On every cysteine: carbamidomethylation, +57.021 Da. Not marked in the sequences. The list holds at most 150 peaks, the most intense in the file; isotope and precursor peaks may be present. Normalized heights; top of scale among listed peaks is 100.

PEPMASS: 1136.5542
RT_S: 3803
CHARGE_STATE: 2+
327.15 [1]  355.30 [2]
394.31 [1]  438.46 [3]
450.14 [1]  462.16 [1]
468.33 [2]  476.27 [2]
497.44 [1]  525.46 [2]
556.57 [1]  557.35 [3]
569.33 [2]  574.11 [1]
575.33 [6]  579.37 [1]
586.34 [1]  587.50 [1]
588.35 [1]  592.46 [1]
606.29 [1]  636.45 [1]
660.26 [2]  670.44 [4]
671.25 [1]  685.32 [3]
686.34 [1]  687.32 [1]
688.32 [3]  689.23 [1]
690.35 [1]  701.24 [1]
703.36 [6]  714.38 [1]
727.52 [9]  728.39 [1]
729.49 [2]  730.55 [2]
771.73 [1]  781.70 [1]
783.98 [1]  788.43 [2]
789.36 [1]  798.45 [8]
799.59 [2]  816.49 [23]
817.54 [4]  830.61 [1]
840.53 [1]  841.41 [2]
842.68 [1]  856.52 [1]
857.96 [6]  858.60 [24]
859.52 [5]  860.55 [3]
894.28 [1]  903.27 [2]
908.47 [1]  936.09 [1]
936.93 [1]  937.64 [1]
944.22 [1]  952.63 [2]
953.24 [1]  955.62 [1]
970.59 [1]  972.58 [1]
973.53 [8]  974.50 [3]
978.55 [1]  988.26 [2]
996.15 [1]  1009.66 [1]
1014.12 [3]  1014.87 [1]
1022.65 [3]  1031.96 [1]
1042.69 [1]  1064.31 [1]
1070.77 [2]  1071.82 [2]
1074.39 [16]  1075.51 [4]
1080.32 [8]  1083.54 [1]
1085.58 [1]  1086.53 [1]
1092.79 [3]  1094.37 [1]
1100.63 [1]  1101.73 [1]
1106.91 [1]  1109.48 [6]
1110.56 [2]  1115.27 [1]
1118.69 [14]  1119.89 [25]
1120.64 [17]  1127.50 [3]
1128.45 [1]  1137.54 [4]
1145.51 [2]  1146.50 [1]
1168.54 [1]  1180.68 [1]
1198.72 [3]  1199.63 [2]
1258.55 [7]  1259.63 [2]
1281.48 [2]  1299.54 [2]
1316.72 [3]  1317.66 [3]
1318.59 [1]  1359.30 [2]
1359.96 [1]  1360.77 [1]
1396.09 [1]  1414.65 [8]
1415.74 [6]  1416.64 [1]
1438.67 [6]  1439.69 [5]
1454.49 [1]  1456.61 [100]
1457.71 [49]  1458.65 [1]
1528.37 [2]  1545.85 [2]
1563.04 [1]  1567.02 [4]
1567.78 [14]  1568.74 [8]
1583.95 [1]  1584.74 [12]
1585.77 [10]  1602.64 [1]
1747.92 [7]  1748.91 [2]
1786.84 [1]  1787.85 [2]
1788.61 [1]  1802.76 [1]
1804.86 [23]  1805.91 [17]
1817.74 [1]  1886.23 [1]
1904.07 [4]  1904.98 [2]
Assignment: IPSAVGYQPTLATDMGTMQER[Label:13C(6)]
Certainty: confident
Modifications: a heavy SILAC label on R21
Calculated mass: 2271.0971 Da
Bond coverage: 14 of 20
Source protein: ATP synthase F(1) complex catalytic subunit beta, mitochondrial (Atp5f1b, P56480)
Residues whose order the peaks leave open: P2-A4, P9-T10, G16-T17, Q19-R21
Assignments: y3 +QER[Label:13C(6)] 438.46 | y4 +M 569.33 | y6 +GT 727.52 | y7 +M 858.60 | y8 +D 973.53 | y9 +T 1074.39 | y10 +A 1145.51 | y11 +L 1258.55 | y13 +PT 1456.61 | y14 +Q 1584.74 | y15 +Y 1747.92 | y16 +G 1804.86 | y17 +V 1904.07 | y20²⁺ +PSA 1080.32 | b5 468.33 | b7 +GY 688.32 | b8 +Q 816.49 | b12 1198.72 | b14 +TD 1414.65 | y13-H2O 1438.67 | y14-NH3 1567.78 | y16-NH3 1787.85 | b8-H2O 798.45 | b11-H2O 1109.48 | b7 isotope 689.23 | y6 isotope 728.39 | b8 isotope 817.54 | y7 isotope 859.52 | y8 isotope 974.50 | y9 isotope 1075.51 | y10 isotope 1146.50 | b12 isotope 1199.63 | y11 isotope 1259.63 | b14 isotope 1415.74 | y13 isotope 1457.71 | y14-NH3 isotope 1568.74 | y15 isotope 1748.91 | y16 isotope 1805.91 | y17 isotope 1904.98

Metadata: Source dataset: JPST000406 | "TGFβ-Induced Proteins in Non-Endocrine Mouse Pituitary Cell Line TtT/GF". The sample is from Mus musculus. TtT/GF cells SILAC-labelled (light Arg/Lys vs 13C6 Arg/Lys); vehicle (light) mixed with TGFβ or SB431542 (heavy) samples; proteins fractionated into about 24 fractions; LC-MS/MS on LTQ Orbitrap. Sample conditions: strain: TtT/GF; material: cultured cells; silac mix: vehicle (light) and SB431542 TGFβ receptor I inhibitor (heavy); fraction: fraction 3. Proteins were cut into peptides with trypsin. Analysis was carried out on LTQ Orbitrap. The fragment scans are low resolution (about ±0.5 m/z).